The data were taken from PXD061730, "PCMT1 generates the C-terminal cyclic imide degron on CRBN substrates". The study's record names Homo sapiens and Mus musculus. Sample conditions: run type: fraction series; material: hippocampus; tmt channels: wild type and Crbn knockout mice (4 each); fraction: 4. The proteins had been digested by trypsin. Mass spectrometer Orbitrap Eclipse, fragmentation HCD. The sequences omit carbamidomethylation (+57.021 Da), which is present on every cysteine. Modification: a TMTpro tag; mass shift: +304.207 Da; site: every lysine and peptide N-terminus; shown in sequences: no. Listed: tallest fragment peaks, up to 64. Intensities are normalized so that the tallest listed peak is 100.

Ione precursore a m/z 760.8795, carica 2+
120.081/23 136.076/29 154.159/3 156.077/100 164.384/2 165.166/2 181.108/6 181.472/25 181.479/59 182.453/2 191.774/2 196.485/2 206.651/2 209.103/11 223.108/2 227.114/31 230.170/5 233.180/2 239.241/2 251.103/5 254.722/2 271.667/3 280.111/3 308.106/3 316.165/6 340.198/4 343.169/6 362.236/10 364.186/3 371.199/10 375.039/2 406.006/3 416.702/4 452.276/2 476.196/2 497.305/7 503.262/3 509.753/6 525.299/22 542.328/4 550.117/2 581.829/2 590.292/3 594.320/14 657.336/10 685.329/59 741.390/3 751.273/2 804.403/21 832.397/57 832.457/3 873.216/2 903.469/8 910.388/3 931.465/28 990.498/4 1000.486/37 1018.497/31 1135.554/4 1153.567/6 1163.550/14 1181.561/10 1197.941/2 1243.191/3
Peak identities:
- immonium F, 120.081
- immonium Y, 136.076
- y1, 156.077
- y2-H2O, 209.103
- internal-SY-CO, 223.108
- y2, 227.114
- internal-SY, 251.103
- internal-CF-CO, 280.111
- internal-CF, 308.106
- y3, 340.198
- b1, 362.236
- internal-SYL, 364.186
- a2, 497.305
- y4, 503.262
- b2, 525.299
- y5, 590.292
- a3, 657.336
- b3, 685.329
- a4, 804.403
- b4, 832.397
- a5, 903.469
- b5, 931.465
- a6, 990.498
- b6-H2O, 1000.486
- b6, 1018.497
- a7, 1153.567
- b7-H2O, 1163.550
- b7, 1181.561
Call: GYCFVSYLAH
Certainty: almost certain, 99%
Mods: only the fixed ones; Formula: C65[13C]7H102N14[15N]2O18S; Monoisotopic mass: 1519.7454 Da; Backbone bonds with an ion: 9 of 9; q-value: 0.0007; From protein: Aminopeptidase B (Rnpep, Q8VCT3); Location: 417-426; Observed mass: 1519.744 Da; Cleavage: one end was not made by the enzyme; Order not fixed by the main ion series: none